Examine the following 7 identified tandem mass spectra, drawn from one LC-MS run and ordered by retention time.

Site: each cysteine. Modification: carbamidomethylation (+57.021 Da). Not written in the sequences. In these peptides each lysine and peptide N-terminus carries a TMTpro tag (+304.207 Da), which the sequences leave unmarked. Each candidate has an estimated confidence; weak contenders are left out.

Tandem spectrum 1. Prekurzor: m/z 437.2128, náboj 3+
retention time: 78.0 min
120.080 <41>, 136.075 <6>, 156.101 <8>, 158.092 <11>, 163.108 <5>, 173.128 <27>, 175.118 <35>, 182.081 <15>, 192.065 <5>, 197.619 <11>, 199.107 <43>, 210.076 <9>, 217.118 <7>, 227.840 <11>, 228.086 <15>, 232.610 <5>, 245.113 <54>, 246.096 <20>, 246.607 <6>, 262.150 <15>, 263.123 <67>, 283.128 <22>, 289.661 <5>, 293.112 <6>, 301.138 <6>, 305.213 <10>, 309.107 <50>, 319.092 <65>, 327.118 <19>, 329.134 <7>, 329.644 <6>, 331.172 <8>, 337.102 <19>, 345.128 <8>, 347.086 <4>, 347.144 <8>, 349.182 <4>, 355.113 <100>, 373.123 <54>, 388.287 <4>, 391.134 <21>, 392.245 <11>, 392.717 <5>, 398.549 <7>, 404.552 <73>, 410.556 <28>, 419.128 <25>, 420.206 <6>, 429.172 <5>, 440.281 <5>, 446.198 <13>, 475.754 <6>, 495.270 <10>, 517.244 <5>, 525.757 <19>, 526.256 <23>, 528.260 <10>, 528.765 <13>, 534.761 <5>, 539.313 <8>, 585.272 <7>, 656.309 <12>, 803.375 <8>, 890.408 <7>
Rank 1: SFARDS[Phospho]SR - high
Modifications: phosphorylation on S6
Assignments:
mz,ion
120.080,Imm-F
158.092,y1-NH3
175.118,y1
262.150,y2
305.213,cleaved tag
331.172,y3-H3PO4
392.245,b1
404.552,p-H3PO4^3
446.198,y4-H3PO4
475.754,b6-H3PO4^2
539.313,b2

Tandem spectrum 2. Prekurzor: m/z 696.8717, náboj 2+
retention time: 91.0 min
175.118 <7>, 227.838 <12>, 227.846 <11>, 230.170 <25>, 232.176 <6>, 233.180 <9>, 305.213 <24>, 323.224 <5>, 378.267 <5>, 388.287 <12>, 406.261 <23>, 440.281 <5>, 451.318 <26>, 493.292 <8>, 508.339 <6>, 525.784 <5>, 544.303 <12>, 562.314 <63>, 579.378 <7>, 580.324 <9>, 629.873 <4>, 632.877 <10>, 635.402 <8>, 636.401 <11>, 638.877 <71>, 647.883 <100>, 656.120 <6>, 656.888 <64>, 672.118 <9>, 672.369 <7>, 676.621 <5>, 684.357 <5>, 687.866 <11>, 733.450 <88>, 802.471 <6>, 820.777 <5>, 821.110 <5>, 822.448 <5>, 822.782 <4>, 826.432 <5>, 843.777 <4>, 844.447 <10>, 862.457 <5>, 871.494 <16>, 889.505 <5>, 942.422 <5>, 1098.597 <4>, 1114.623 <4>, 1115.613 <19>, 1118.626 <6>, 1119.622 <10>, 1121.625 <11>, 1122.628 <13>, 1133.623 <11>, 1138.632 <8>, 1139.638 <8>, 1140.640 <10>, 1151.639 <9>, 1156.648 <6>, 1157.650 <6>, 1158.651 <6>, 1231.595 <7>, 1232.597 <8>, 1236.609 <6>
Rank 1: TSS[Phospho]PGQK - very high
Modifications: phosphorylation on S3
Assignments:
mz,ion
305.213,cleaved tag
378.267,a1
406.261,b1
451.318,y1
493.292,b2
562.314,b3-H3PO4
579.378,y2
636.401,y3
647.883,p-H3PO4^2
687.866,p-H2O^2
733.450,y4
802.471,y5-H3PO4
844.447,b6-H3PO4
889.505,y6-H3PO4
942.422,b6

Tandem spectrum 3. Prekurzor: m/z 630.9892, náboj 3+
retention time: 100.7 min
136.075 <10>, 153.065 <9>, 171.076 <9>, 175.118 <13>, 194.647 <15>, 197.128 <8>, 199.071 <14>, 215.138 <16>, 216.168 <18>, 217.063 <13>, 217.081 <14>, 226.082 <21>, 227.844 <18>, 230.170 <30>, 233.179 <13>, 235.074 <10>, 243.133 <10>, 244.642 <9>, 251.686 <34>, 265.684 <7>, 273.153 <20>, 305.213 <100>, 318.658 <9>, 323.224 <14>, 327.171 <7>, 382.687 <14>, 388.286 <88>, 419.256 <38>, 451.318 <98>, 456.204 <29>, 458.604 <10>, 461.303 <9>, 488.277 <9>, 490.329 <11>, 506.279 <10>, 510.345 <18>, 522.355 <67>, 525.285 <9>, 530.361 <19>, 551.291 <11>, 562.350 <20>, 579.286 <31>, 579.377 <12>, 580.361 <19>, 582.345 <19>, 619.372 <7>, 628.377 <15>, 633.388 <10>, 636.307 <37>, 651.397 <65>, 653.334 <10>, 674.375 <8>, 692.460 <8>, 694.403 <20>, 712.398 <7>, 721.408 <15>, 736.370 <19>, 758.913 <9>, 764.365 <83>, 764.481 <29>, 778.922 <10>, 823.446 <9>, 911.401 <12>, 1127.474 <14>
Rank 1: NCGQM[Oxidation]SEIEAK - very high
Modifications: oxidation on M5
Assignments:
mz,ion
305.213,cleaved tag
419.256,b1
451.318,y1
522.355,y2
551.291,a2
579.286,b2
633.388,y3-H2O
636.307,b3
651.397,y3
736.370,a4
764.365,b4
764.481,y4
911.401,b5
1127.474,b7

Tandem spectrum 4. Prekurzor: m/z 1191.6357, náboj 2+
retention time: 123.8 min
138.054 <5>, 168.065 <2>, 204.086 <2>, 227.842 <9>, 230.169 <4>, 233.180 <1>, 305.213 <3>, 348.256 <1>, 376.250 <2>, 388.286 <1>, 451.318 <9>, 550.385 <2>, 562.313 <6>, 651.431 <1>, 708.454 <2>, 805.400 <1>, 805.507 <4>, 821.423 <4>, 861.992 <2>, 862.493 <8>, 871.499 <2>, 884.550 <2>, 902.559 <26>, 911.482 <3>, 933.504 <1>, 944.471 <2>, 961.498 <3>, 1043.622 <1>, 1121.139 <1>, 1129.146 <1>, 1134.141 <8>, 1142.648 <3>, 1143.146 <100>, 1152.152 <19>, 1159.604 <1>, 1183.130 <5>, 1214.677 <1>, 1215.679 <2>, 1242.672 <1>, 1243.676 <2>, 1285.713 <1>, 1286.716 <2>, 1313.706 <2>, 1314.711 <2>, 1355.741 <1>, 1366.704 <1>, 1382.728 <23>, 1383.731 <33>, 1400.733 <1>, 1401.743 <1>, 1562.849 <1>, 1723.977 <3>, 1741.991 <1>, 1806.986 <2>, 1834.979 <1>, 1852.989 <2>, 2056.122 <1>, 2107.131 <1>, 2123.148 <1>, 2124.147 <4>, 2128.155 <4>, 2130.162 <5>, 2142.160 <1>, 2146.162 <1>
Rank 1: AADGGERPLAAS[Phospho]PPGTVK - very high
Modifications: phosphorylation on S12
Assignments:
mz,ion
305.213,cleaved tag
348.256,a1
376.250,b1
451.318,y1
550.385,y2
562.313,b3
651.431,y3
708.454,y4
805.400,b6
805.507,y5
861.992,y15-H3PO4^2
884.550,y6-H2O
902.559,y6
933.504,a7
944.471,b7-NH3
961.498,b7
1142.648,p-H3PO4^2
1183.130,p-NH3^2
1214.677,a10
1215.679,a10 isotope
1242.672,b10
1285.713,a11
1286.716,a11 isotope
1313.706,b11
1314.711,b11 isotope
1382.728,b12-H3PO4
1383.731,b12-H3PO4 isotope

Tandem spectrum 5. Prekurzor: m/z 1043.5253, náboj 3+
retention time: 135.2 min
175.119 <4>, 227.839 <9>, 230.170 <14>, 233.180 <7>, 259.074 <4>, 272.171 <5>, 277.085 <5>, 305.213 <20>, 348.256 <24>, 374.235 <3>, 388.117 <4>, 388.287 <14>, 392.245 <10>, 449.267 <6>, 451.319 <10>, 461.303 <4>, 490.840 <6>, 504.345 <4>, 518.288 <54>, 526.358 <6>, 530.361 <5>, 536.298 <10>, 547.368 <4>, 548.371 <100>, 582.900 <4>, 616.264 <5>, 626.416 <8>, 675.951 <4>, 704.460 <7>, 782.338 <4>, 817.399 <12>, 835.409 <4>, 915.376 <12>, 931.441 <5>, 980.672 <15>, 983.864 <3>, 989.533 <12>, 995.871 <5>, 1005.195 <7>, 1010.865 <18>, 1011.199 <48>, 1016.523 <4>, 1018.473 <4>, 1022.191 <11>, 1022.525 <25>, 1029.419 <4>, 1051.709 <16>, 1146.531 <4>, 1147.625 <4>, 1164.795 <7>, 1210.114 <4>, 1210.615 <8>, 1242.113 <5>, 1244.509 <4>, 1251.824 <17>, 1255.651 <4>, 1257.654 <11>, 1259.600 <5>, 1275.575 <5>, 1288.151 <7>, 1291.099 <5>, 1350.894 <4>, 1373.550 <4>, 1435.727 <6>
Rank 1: SGS[Phospho]PSDNSGAEEM[Oxidation]EVSLAKPK - very high
Modifications: phosphorylation on S3 and oxidation on M13
Assignments:
mz,ion
259.074,int. EM[Oxidation]-H2O
277.085,int. EM[Oxidation]
305.213,cleaved tag
392.245,b1
449.267,b2
451.319,y1
490.840,y3^2
504.345,int. AK
518.288,b3-H3PO4
526.358,y4^2
530.361,y2-H2O
548.371,y2
582.900,y5^2
616.264,b3
626.416,y6^2
675.951,y7^2
704.460,int. SLAK
782.338,b5-H2O
817.399,b6-H3PO4
915.376,b6
931.441,b7-H3PO4
980.672,y3
1010.865,p-H3PO4^3
1011.199,p-H3PO4^3 isotope
1018.473,b8-H3PO4
1022.191,p-CH4SO^3
1022.525,p-CH4SO^3 isotope
1029.419,b7
1051.709,y4
1146.531,b10-H3PO4
1164.795,y5
1242.113,b19-H3PO4^2
1244.509,b10
1251.824,y6
1275.575,b11-H3PO4
1291.099,b19^2
1350.894,y7
1373.550,b11

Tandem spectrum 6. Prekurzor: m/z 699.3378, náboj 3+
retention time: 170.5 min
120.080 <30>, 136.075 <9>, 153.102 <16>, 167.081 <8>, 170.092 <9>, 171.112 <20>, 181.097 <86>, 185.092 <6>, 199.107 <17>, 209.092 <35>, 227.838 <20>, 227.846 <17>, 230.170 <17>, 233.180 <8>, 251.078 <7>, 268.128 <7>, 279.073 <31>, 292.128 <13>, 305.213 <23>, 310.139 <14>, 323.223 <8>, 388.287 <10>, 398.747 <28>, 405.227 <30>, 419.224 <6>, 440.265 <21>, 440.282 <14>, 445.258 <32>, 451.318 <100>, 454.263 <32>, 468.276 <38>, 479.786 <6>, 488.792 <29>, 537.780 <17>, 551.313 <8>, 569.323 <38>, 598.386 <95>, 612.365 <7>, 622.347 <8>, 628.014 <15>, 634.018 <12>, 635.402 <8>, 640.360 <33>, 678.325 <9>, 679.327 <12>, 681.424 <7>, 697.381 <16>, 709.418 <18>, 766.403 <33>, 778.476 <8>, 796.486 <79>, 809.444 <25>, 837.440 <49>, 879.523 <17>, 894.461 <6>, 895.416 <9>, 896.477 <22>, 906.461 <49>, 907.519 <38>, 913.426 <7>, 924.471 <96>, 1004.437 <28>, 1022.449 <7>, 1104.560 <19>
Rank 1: YTAGS[Phospho]ASPT[Phospho]PTFK - very high
Modifications: phosphorylation on S5 and phosphorylation on T9
Assignments:
mz,ion
120.080,Imm-F
136.075,Imm-Y
167.081,int. SP-H2O
171.112,int. PT-CO
181.097,int. PT-H2O
185.092,int. SP
199.107,int. PT
251.078,int. PT[Phospho]-CO
279.073,int. PT[Phospho]
305.213,cleaved tag
398.747,y4^2
440.265,y5-H3PO4^2
440.282,a1
451.318,y1
468.276,b1
488.792,y6-H3PO4^2
537.780,y6^2
551.313,b2-H2O
569.323,b2
598.386,y2
612.365,a3
622.347,b3-H2O
640.360,b3
681.424,y3-H2O
697.381,b4
766.403,b5-H3PO4
778.476,y4-H2O
796.486,y4
837.440,b6-H3PO4
879.523,y5-H3PO4
924.471,b7-H3PO4
1004.437,b7-H2O
1022.449,b7

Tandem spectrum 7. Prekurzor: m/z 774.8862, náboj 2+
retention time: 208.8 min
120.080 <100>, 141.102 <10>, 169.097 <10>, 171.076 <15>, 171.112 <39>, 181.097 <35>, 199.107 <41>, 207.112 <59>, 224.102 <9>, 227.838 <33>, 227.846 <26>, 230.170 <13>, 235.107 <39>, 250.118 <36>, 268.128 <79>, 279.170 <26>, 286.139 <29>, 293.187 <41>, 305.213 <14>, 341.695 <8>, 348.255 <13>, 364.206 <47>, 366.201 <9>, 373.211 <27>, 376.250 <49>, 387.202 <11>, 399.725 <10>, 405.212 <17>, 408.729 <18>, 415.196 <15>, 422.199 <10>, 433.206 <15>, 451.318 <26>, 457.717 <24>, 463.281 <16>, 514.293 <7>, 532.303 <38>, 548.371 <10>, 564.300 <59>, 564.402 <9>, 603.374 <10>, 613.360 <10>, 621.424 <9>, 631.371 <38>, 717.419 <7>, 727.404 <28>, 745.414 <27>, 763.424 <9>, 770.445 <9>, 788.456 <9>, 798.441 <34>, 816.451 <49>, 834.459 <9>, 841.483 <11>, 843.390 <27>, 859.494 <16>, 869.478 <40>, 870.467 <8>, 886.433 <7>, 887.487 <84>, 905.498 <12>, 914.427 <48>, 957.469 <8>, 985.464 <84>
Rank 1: ASS[Phospho]VNAAPTSFL - very high
Modifications: phosphorylation on S3
Assignments:
mz,ion
120.080,Imm-F
268.128,int. PTS-H2O
279.170,y2
286.139,int. PTS
305.213,cleaved tag
348.255,a1
366.201,y3
376.250,b1
433.206,int. PTSF
463.281,b2
532.303,b3-H3PO4
564.300,y5
631.371,b4-H3PO4
745.414,b5-H3PO4
816.451,b6-H3PO4
843.390,b5
886.433,a6
887.487,b7-H3PO4
914.427,b6
957.469,a7
985.464,b7

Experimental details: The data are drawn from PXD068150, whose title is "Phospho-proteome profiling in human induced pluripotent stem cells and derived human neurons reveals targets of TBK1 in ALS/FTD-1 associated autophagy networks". The sample analysed here came from Homo sapiens. Conditions of this sample: method: TMTpro 18-plex, Orbitrap HCD MS2. Proteolysis was carried out with trypsin. Spectra were acquired by HCD fragmentation.